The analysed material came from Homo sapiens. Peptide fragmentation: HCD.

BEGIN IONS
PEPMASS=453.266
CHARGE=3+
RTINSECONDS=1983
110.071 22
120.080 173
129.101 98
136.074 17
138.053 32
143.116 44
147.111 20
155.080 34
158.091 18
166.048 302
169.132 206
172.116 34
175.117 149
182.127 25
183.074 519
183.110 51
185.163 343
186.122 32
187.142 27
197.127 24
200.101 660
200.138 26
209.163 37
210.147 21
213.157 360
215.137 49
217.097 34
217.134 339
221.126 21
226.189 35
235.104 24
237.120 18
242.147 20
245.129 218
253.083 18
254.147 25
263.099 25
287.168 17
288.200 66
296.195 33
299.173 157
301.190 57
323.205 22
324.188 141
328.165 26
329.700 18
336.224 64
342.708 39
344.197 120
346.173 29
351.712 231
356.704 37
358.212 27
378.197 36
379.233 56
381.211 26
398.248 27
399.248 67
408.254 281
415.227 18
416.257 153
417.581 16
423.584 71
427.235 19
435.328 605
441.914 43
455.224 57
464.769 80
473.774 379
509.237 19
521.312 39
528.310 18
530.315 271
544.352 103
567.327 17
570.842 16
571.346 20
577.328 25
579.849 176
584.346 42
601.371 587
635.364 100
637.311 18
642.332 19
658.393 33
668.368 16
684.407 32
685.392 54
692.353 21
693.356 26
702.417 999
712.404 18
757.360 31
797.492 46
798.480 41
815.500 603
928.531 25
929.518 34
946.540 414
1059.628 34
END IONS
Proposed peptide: AQVLMLTGKALNV
Chance of being right: 0.99
Lower-ranked matches: -
Mods: none | Explained intensity: 57% | Bond coverage: 8 of 12 | Source protein: Tetratricopeptide repeat protein 5 (TTC5, Q8N0Z6) | Taxon: Homo sapiens | Measured neutral mass: 1356.776 Da | Order not shown by the fragments: A1-Q2, A10-V13
Explained peaks: 183.074 [b2-NH3], 200.101 [b2], 299.173 [b3], 301.190 [y6^2+], 342.708 [y7-H2O^2+], 351.712 [y7^2+], 358.212 [internal TGKA], 399.248 [y8-H2O^2+], 408.254 [y8^2+], 416.257 [y4], 464.769 [y9-H2O^2+], 473.774 [y9^2+], 521.312 [y10-H2O^2+], 530.315 [y10^2+], 544.352 [y5], 570.842 [y11-H2O^2+], 571.346 [y11-NH3^2+], 579.849 [y11^2+], 584.346 [y6-NH3], 601.371 [y6], 635.364 [y12-NH3^2+], 684.407 [y7-H2O], 685.392 [y7-NH3], 702.417 [y7], 797.492 [y8-H2O], 798.480 [y8-NH3], 815.500 [y8], 928.531 [y9-H2O], 929.518 [y9-NH3], 946.540 [y9], 1059.628 [y10]